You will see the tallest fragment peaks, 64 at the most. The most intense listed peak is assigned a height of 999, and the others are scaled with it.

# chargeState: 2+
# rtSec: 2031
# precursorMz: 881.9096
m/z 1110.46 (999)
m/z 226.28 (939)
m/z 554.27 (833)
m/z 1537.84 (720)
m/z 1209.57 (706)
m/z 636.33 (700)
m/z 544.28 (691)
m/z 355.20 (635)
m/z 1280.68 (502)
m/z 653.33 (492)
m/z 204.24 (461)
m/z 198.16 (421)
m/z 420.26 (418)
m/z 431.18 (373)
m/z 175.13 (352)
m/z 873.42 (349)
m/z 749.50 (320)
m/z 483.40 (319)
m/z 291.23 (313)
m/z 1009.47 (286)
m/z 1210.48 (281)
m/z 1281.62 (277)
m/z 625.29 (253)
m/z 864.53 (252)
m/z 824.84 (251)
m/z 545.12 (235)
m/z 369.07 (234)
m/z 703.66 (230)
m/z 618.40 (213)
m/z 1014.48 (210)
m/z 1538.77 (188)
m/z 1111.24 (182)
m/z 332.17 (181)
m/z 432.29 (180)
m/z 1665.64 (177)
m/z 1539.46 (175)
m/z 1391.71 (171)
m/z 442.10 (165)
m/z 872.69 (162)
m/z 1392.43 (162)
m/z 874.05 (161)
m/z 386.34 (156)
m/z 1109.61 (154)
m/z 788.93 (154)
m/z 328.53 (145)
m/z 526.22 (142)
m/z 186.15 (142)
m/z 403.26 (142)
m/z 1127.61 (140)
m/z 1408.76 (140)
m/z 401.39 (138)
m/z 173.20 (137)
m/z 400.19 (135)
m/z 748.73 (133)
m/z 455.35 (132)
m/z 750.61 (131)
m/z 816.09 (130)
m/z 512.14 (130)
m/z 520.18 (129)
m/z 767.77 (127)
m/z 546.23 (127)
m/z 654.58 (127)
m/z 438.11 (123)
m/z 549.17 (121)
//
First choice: PQEQAVTEMISEESGK
Confidence: very strong
PTMs: none; Elemental formula: C72H119N19O30S; Calculated monoisotopic mass: 1761.8091 Da; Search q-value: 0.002; Protein: Sentrin-specific protease 2 (SENP2, Q9HC62); Position in protein: 180-195; Residues the ladder does not order: P1-Q2, E8-M9, G15-K16
Marked peaks: y2-18 = 186.15, a2 = 198.16, y2 = 204.24, b2 = 226.28, y3 = 291.23, b3 = 355.20, y4-17 = 403.26, y4 = 420.26, a4 = 455.35, b4 = 483.40, a5 = 526.22, y5 = 549.17, b5 = 554.27, y6-18 = 618.40, a6 = 625.29, y6 = 636.33, b6 = 653.33, y7 = 749.50, y7 13C = 750.61, y9 = 1009.47, b9 = 1014.48, b10-18 = 1109.61, y10 = 1110.46, b10 = 1127.61, y11 = 1209.57, y11 13C = 1210.48, y12 = 1280.68, y12 13C = 1281.62, y13-17 = 1391.71, y13 = 1408.76, y14 = 1537.84, y14 13C = 1538.77

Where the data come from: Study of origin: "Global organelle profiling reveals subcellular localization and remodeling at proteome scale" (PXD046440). The study covers Homo sapiens and Human coronavirus OC43. Experimental condition: strain: HEK293; material: cells. For digestion, trypsin was used. Recorded with HCD fragmentation (instrument: Orbitrap Fusion Lumos). MS2 resolution: low (0.5 m/z tolerance).